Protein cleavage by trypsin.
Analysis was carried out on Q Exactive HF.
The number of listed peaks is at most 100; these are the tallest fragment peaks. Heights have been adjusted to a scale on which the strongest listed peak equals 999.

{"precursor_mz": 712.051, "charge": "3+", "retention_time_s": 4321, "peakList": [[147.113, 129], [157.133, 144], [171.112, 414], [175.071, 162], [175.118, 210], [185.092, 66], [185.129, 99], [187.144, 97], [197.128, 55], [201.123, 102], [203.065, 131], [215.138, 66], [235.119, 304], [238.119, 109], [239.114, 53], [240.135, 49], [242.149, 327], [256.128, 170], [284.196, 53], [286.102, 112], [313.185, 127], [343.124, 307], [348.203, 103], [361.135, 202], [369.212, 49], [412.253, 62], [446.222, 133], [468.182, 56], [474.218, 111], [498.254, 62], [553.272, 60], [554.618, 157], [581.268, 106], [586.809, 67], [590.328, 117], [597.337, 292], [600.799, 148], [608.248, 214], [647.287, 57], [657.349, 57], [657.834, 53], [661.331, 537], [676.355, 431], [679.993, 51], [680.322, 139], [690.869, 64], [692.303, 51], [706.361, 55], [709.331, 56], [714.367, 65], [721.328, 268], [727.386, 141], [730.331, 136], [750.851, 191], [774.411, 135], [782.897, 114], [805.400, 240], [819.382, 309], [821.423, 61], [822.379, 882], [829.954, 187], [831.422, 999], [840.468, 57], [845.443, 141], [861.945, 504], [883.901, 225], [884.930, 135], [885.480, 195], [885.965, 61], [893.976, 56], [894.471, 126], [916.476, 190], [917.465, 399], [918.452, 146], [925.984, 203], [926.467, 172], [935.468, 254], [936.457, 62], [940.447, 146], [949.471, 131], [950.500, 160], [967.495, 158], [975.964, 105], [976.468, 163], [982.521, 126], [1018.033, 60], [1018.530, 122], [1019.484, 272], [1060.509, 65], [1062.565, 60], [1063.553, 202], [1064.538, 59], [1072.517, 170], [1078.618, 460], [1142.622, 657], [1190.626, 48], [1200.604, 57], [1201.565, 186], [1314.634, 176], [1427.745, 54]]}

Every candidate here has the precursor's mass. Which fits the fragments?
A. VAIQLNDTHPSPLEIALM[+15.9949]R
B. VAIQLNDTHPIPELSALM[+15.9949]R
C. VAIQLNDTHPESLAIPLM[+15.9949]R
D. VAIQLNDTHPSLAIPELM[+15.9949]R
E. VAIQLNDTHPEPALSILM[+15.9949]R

VAIQLNDTHPSLAIPELM[+15.9949]R, option D.

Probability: 99%
Assignments: y10 1142.62, y5 661.33, y15++ 861.95, y10-CH4SO 1078.62, b2 171.11, y16-NH3++ 917.47, y5-CH4SO 597.34, y14++ 805.40, y1 175.12, y16++ 925.98, y7 845.44, y6 774.41, internal AIQ 313.19, y17++ 982.52, y18++ M+1 1018.53, y12++ 690.87, b4 412.25, y18++ 1018.03, y16-CH4SO++ 893.98, internal NDTH 468.18, b3 284.20, internal PSLA 369.21
Further peaks fit a co-eluting peptide: DSTGLPHILEHITLC[+57.0215]GSER (3+, m/z 712.36): b2 203.07, b4 361.14, b5 474.22, y5 608.25, y6 721.33, y7 822.38, y9 1072.52, b11 1200.60, y10 1201.57, y11 1314.63